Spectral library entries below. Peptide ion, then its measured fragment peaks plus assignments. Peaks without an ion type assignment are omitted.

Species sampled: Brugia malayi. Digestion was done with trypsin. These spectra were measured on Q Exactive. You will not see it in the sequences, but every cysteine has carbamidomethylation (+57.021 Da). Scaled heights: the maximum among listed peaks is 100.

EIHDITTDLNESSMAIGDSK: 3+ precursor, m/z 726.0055
-----
102.055	25 a1
104.053	29 M immonium
110.071	85 H immonium
129.102	53 y1-H2O
130.086	22 y1-NH3
147.112	37 y1
201.122	32 internal DI-CO
215.138	18 a2
216.097	17 internal NE-CO
216.133	17 y2-H2O
217.081	18 internal TD
219.079	24 internal SM
226.081	20 internal NE-H2O
229.117	19 internal DI
234.144	100 y2
244.092	37 internal NE
253.092	68 internal HD
290.115	18 internal SMA
349.170	19 y3
362.180	39 b3-H2O
366.175	22 internal IHD
380.191	34 b3
406.191	88 y4
477.207	60 b4-H2O
495.217	55 b4
519.275	62 y5
590.315	59 y6
608.301	44 b5
641.298	33 b11 2+
709.346	24 b6
721.351	38 y7
808.385	57 y8
895.415	97 y9
907.409	19 b8-H2O
925.421	87 b8
1024.454	33 y10
1038.504	34 b9
1138.494	24 y11
-----
Reliability: very high

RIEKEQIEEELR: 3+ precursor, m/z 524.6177
-----
102.055	93 E immonium
112.087	30 R-NH3 immonium
157.108	22 y1-H2O
158.092	35 y1-NH3
175.118	93 y1
241.081	19 internal EE-H2O
259.091	19 internal EE
270.191	26 b2
271.176	24 y2-NH3
288.202	90 y2
319.683	26 b5-H2O 2+
328.689	17 b5 2+
371.239	31 a3
399.234	90 b3
417.243	24 y3
514.260	23 y8-H2O 2+
518.942	41 precursor-NH3 3+
527.329	37 b4
546.287	45 y4
628.375	19 a5
638.360	27 b5-H2O
642.823	18 b10 2+
656.371	25 b5
657.317	25 y5-H2O
675.328	100 y5
788.411	43 y6
-----
Reliability: very high

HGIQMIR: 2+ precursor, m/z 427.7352
-----
101.071	6 Q immonium
104.053	2 M immonium
110.071	100 H immonium
143.117	5 internal GI-CO
158.092	4 y1-NH3
167.092	7 a2
171.112	3 internal GI
175.118	11 y1
195.087	19 b2
242.149	2 internal IQ
260.104	2 internal QM
271.174	3 y2-NH3
288.201	2 y2
290.159	5 b3-H2O
299.169	8 internal GIQ
308.170	3 b3
418.729	3 precursor-H2O 2+
419.244	2 y3
436.228	3 b4
547.299	6 y4
567.266	2 b5
660.382	9 y5
717.403	37 y6
-----
Reliability: very high

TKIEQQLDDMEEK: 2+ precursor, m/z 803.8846
-----
101.071	8 Q immonium
102.055	8 E immonium
104.053	6 M immonium
129.102	100 y1-H2O
130.086	9 y1-NH3
147.112	15 y1
212.139	13 b2-H2O
230.149	27 b2
240.098	10 internal EQ-H2O
258.108	5 internal EQ
258.144	14 y2-H2O
276.154	12 y2
325.223	7 b3-H2O
343.233	18 b3
344.144	6 internal LDD
387.185	6 y3-H2O
405.197	5 y3
536.237	11 y4
651.264	10 y5
753.357	8 y12 2+
766.289	9 y6
879.371	13 y7
1007.430	6 y8
1071.524	7 b9
1118.455	7 y9-NH3
1135.489	6 y9
1264.536	14 y10
1377.609	16 y11
-----
Reliability: very high